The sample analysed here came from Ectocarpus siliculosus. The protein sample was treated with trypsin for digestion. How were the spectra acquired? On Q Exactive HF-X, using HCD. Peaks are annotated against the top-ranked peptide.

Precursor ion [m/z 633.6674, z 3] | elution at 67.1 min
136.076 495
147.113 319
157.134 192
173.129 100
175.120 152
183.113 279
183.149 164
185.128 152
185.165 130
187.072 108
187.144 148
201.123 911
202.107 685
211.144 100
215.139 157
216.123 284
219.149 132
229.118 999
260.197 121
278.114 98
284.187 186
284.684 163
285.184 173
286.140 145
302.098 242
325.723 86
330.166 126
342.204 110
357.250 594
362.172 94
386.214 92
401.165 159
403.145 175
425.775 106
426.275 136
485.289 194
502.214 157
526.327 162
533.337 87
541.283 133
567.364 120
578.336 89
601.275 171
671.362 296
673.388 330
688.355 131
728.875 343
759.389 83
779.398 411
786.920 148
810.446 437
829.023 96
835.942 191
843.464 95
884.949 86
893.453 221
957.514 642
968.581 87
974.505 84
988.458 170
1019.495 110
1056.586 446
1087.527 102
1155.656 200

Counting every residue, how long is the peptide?
A total of 17 residues.

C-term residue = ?
It is lysine (K).

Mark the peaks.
[(147.113, "y1"), (260.197, "y2"), (357.250, "y3"), (673.388, "y6"), (810.446, "y7"), (957.514, "y8"), (1056.586, "y9"), (1155.656, "y10"), (578.336, "y10^2+"), (671.362, "y12^2+"), (728.875, "y13^2+"), (779.398, "y14^2+"), (835.942, "y15^2+"), (893.453, "y16^2+"), (229.118, "b2"), (342.204, "b3"), (884.949, "y16-17^2+"), (201.123, "a2"), (183.149, "PL-28 internal"), (187.072, "GE internal"), (187.144, "LT-28 internal"), (211.144, "PL internal"), (215.139, "LT internal"), (286.140, "GEV internal"), (302.098, "DGE internal"), (330.166, "DLT internal"), (401.165, "DGEV internal"), (403.145, "TDGE internal")]

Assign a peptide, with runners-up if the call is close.
IDLTDGEVVFHSTQPLK, probability 0.99

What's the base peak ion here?
m/z 229.118 = b2; the first 2 residues (ID), charge 1+.

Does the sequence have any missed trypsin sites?
No missed cleavages.

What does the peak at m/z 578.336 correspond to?
The annotation at m/z 578.336 is y10^2+, which stands for the last 10 residues (VVFHSTQPLK), charge 2+.

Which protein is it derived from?
Protein kinase domain-containing protein (Esi_0133_0031, D7FJD6), residues 96 to 112.